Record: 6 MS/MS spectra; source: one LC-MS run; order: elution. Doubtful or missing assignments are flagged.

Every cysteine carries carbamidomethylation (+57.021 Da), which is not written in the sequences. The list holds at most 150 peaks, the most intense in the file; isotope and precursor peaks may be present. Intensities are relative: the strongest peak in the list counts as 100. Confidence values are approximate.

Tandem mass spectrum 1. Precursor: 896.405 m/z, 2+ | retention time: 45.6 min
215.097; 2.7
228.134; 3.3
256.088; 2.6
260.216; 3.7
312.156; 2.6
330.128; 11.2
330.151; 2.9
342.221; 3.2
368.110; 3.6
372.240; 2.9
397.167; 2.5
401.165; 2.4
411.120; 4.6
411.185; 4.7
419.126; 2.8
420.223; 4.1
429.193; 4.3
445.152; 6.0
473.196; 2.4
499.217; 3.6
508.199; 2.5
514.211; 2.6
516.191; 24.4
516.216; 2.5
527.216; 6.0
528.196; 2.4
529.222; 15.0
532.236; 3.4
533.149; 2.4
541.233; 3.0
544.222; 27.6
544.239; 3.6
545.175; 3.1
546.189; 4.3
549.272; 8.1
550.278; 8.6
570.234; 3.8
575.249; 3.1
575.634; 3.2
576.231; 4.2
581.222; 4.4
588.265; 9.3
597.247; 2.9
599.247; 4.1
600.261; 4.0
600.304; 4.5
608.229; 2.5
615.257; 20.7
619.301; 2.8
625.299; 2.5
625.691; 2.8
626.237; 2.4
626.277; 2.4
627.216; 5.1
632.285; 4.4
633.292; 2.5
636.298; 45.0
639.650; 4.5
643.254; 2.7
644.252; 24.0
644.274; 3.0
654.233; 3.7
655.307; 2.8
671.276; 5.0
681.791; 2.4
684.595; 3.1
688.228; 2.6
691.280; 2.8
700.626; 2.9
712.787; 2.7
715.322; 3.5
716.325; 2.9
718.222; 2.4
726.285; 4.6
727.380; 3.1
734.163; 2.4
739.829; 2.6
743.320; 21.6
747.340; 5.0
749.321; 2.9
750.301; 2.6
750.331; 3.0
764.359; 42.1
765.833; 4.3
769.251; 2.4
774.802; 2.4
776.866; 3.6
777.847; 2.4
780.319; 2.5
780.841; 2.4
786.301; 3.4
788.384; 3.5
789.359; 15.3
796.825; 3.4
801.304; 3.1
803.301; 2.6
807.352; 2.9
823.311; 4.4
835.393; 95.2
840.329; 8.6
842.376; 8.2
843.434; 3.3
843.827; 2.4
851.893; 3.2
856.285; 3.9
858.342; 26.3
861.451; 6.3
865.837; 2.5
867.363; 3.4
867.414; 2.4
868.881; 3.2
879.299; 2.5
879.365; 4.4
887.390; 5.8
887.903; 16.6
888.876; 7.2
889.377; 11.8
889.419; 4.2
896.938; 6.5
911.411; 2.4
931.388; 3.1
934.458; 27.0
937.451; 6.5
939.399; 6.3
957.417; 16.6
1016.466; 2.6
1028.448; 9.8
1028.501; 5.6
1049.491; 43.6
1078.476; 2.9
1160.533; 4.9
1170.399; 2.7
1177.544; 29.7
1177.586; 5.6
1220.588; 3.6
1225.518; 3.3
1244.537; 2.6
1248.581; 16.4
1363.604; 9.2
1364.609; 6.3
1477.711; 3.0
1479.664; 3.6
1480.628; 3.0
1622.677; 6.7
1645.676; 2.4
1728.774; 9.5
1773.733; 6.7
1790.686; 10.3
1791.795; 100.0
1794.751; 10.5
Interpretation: VDVDDAQDVAQSCEIK
Confidence in the match: confident
Lower-ranked matches: none
Annotation: precursor 1791.795; y7 835.393; y5 636.298; y9 1049.491; y6 764.359; y10 1177.544; b5 544.222; y8 934.458; b8 858.342; b7 743.320; b6 615.257; precursor-NH3^2 887.903; b9 957.417; y11 1248.581; y14^2 789.359; int. DVD 330.128; b10 1028.448; y12 1363.604; b8-H2O 840.329; y4 549.272; y12 13C 1364.609; b9-H2O 939.399; int. DVDD 445.152; precursor-H2O^2 887.390; y6-NH3 747.340; y10-NH3 1160.533; b4-H2O 411.185; b7-NH3 726.285; b4 429.193; a7 715.322; y4-NH3 532.236; b12-H2O 1225.518; b6-H2O 597.247; a7 13C 716.325; y13^2 739.829; int. VDDA 401.165; y14-NH3^2 780.841; b15 1645.676

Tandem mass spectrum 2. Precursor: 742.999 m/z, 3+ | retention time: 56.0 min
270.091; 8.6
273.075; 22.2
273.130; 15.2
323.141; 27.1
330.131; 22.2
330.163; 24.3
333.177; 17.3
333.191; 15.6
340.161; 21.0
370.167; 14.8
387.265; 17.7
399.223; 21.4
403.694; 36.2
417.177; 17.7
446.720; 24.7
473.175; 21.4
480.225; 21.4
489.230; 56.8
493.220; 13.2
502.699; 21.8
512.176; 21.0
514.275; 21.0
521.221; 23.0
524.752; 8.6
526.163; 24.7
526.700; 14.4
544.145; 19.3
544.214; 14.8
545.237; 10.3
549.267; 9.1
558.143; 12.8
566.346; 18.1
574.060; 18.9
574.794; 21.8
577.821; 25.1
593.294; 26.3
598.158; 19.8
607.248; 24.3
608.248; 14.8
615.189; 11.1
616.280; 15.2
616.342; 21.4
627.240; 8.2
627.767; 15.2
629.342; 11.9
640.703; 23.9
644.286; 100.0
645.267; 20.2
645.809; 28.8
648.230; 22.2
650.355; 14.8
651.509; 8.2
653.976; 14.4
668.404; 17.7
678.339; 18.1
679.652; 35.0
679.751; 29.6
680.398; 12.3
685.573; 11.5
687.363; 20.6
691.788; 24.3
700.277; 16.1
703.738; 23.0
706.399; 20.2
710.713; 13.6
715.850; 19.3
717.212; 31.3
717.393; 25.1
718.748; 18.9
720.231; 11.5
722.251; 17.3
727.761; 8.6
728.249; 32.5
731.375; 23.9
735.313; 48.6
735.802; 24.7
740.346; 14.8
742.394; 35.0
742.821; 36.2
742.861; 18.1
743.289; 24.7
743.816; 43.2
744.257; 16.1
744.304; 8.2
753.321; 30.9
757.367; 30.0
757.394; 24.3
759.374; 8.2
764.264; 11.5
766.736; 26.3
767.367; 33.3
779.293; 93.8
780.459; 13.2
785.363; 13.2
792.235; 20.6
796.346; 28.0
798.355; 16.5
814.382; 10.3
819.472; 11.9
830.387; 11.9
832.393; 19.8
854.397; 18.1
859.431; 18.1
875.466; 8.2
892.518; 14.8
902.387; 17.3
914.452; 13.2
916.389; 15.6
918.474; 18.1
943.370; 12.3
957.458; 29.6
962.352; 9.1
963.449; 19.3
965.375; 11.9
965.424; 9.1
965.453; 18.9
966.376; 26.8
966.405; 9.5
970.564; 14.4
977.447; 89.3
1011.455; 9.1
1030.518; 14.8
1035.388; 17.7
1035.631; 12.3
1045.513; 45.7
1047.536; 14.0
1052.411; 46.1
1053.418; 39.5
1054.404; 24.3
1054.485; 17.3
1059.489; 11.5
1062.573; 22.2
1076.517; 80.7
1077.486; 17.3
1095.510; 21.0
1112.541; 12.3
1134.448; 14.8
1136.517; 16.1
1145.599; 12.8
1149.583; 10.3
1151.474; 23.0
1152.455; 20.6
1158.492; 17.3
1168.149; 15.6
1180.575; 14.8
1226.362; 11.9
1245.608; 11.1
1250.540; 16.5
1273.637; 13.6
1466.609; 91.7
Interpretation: NQTHYIYGVVSWGDNCGEK
Confidence in the match: fairly confident
Lower-ranked matches: none
Annotation: b5 644.286; y7 779.293; b8 977.447; b9 1076.517; b8^2 489.230; y9 1052.411; y9 13C 1053.418; b6 757.367; y5 607.248; y10 1151.474; int. WGDN 473.175; b8-H2O^2 480.225; b12-H2O^2 715.850; y9-NH3 1035.388; y3 333.177; y11 1250.540; a5 616.280; y5 13C 608.248; b6-NH3 740.346; y10-NH3 1134.448; y9^2 526.700; y8 965.375; b9-NH3 1059.489; b11-NH3 1245.608; b5-NH3 627.240

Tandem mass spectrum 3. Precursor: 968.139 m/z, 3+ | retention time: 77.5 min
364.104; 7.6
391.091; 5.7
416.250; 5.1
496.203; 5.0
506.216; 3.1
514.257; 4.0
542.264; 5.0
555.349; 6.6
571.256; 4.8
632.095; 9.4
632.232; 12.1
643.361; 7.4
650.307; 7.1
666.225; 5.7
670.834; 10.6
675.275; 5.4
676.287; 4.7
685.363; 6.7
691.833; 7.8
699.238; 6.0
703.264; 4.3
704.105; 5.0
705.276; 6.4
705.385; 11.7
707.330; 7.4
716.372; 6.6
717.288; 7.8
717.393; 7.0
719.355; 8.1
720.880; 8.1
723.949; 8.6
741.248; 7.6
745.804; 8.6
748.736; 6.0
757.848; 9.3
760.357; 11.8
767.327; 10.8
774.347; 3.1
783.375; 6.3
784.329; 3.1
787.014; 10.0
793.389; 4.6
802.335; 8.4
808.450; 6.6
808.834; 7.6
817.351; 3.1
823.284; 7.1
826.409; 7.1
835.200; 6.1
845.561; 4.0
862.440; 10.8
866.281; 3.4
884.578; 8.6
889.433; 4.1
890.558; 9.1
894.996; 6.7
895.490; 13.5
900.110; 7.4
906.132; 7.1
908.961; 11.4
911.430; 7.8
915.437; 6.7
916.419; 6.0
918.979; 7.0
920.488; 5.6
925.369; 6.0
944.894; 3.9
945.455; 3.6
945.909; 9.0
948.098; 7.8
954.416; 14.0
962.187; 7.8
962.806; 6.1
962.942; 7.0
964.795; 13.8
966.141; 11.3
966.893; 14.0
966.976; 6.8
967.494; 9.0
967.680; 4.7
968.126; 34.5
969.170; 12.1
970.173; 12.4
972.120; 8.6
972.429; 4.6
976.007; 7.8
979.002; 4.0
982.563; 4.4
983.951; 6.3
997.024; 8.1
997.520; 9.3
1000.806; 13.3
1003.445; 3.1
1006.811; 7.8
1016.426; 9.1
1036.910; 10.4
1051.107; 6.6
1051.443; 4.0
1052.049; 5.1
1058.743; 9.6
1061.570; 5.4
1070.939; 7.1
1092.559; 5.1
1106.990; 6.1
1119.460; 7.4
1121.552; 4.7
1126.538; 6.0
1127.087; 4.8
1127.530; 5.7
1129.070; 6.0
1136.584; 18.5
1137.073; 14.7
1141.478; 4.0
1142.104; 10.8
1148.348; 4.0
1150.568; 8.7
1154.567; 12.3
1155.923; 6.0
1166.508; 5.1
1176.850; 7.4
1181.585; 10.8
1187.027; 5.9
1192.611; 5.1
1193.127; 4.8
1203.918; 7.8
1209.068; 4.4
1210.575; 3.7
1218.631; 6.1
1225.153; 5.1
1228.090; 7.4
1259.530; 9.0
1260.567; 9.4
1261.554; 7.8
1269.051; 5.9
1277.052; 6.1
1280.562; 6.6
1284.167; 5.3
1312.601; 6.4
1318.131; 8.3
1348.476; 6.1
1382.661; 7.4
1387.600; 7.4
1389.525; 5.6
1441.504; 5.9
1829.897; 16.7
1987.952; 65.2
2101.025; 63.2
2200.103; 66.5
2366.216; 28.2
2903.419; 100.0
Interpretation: DDCQLAVIGTPADDGRPECILVSCIK
Confidence in the match: fairly confident
Lower-ranked matches: none
Annotation: y20 2200.103; y18 1987.952; y19 2101.025; precursor^3 968.126; y22-H2O 2366.216; y16 1829.897; b9-H2O 954.416; b5 632.232; b7 802.335; b8 915.437; y12^2 716.372; y10 1218.631; b3 391.091; a6 675.275; y22^2 1192.611; y21-H2O^2 1127.087; y9 1121.552; b9 972.429; b6 703.264; a7 774.347; b7-H2O 784.329

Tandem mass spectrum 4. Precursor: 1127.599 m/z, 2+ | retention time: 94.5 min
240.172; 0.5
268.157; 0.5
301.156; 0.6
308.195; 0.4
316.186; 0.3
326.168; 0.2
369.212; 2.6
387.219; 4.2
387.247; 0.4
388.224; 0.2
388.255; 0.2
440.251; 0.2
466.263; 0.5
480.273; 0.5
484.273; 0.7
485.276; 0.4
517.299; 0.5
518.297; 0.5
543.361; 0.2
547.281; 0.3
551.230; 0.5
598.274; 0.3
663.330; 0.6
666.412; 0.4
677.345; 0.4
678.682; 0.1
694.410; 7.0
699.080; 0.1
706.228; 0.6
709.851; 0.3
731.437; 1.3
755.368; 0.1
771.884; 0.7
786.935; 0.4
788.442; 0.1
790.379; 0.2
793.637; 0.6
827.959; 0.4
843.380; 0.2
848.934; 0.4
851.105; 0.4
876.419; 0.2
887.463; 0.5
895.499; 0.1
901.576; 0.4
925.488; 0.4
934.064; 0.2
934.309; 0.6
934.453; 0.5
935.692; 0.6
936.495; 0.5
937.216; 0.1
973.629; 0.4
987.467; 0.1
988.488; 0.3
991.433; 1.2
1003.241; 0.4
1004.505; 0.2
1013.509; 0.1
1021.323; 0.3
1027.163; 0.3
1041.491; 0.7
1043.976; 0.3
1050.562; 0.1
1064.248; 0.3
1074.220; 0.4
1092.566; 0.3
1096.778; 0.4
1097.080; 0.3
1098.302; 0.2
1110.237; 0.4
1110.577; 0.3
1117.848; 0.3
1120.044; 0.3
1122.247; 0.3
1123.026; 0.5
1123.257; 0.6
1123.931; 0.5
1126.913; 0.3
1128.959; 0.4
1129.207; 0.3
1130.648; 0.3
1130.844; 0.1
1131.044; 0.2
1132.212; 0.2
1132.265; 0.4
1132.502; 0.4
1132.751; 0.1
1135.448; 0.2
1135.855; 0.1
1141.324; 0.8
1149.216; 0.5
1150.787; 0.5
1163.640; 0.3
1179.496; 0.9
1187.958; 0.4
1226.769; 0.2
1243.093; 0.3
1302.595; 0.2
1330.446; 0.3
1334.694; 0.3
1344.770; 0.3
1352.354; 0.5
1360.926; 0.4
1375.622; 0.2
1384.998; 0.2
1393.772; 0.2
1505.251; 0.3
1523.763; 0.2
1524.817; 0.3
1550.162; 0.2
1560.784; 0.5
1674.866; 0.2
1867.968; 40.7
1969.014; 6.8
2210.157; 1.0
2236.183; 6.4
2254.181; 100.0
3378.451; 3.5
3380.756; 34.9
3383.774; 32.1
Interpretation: ATITPPLPEEIETMTLEQLK
Confidence in the match: tentative
Lower-ranked matches: none
Annotation: precursor 2254.181; y16 1867.968; b7 694.410; y17 1969.014; b4 387.219; b4-H2O 369.212; y6 731.437; y13-H2O^2 771.884; b5 484.273; int. PPLPEE 663.330; y13 1560.784; y4 517.299; b5-H2O 466.263; int. PPL 308.195; b5 13C 485.276; y16-H2O^2 925.488; a7 666.412; y11 1334.694; int. TIT 316.186; int. PEEIE 598.274; y9 1092.566; b14 1523.763; b4 13C 388.224; y3 388.255

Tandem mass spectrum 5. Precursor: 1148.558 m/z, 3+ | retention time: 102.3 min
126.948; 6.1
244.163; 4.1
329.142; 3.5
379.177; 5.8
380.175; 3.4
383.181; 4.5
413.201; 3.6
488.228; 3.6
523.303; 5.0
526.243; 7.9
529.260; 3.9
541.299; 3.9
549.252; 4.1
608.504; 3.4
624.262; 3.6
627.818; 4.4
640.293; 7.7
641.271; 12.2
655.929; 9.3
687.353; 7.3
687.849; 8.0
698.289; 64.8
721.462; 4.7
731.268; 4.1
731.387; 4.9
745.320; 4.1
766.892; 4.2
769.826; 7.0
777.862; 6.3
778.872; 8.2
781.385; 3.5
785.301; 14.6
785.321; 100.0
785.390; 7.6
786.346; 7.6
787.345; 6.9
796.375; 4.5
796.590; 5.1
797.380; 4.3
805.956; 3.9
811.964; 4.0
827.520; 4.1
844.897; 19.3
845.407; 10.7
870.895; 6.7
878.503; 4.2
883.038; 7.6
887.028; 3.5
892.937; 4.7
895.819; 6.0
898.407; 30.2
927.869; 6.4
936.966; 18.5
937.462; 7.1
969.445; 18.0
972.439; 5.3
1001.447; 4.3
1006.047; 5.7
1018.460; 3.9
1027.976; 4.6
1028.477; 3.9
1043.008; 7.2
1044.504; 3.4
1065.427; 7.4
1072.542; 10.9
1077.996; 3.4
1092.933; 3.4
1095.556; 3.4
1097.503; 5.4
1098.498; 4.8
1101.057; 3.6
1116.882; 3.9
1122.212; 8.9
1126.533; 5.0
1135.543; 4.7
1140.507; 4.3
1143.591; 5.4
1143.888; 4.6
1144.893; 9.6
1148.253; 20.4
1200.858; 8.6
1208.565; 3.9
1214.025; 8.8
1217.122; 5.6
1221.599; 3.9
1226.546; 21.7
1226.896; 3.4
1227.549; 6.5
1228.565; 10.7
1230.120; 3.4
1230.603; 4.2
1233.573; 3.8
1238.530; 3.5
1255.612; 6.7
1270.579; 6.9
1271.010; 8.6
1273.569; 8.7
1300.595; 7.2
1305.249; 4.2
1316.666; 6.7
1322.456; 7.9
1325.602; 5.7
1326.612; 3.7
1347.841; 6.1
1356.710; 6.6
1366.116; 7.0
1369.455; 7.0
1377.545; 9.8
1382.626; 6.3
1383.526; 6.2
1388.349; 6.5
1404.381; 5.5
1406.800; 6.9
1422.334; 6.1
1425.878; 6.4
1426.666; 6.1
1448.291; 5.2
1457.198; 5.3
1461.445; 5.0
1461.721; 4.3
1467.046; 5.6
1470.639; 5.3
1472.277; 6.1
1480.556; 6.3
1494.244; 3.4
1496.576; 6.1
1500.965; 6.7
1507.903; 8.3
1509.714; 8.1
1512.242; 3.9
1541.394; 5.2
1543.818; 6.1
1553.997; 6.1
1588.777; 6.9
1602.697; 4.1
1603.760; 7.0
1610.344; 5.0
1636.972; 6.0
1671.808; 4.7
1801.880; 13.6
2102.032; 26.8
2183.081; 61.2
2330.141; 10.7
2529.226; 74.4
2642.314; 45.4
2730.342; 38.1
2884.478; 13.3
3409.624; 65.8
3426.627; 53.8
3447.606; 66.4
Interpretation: VPDTPANTYISITGEEISQTVEQAISGDFM[+15.9949]GR isolated at M+1
Confidence in the match: fairly confident
Lower-ranked matches: none
Annotation: y7 785.321; y6 698.289; y8 898.407; y11 1226.546; y9 969.445; b17 1801.880; y5 641.271; b10 1072.542; y4 526.243; b12-NH3 1255.612; y11 13C 1227.549; y14^2 777.862; y13 1426.666; y3 379.177; y12 1325.602; y10 1097.503; y10 13C 1098.498; b8 796.375; b8 13C 797.380; y10^2 549.252; y12 13C 1326.612; b4 413.201; y29^3 1044.504

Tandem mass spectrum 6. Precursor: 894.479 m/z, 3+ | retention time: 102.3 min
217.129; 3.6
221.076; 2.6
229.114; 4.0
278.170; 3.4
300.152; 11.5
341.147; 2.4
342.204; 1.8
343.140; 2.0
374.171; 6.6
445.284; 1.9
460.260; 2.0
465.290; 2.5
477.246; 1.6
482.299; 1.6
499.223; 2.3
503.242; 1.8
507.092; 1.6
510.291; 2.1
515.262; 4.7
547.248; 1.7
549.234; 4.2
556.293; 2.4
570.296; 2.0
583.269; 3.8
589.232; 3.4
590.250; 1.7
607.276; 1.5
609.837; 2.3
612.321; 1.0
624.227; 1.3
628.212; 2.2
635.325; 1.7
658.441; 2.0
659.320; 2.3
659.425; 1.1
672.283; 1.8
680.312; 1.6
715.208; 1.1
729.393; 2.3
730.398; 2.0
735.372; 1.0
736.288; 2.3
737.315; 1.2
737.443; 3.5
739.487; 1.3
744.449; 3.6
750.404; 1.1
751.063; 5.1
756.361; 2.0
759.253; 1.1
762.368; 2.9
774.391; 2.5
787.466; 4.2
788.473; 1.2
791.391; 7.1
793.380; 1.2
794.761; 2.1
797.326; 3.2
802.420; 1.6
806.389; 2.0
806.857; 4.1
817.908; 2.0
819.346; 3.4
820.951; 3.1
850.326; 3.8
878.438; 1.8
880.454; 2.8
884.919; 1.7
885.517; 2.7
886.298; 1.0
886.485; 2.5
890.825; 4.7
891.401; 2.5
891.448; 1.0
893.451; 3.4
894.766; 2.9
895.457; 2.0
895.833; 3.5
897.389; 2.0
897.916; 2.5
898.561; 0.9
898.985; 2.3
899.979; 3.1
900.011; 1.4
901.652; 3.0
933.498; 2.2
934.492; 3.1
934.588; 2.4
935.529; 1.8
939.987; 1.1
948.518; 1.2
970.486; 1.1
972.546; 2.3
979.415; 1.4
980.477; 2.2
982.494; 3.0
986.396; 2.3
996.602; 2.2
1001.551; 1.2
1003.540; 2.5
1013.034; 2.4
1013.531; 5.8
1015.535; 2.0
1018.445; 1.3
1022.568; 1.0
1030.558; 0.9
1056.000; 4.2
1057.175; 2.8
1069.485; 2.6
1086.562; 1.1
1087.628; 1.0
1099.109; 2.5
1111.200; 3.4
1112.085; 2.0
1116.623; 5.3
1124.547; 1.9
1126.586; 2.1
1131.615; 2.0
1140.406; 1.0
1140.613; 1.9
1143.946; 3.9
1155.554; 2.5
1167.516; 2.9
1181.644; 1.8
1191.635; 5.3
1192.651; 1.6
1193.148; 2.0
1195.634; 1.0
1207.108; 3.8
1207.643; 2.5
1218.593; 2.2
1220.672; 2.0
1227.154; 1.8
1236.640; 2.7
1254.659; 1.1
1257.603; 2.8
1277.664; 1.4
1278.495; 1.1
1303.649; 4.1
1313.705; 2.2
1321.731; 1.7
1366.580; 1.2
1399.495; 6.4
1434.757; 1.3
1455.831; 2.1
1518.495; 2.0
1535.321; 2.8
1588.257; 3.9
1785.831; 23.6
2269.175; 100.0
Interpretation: VEALPFEVPEHIADLSFETLAVVR
Confidence in the match: fairly confident
Lower-ranked matches: none
Annotation: y20 2269.175; b3 300.152; int. PFE 374.171; y21^2 1191.635; y7 787.466; b14^2 774.391; y18^2 1013.034; y16^2 898.985; y21^3 794.761; y20-NH3^2 1126.586; b5 510.291; y22^2 1227.154; int. PEHI 477.246; a5 482.299; y7 13C 788.473; y17^2 948.518; y19^2 1086.562

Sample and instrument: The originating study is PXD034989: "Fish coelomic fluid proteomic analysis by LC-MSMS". Digestion of the proteins employed trypsin. MS used: timsTOF Pro.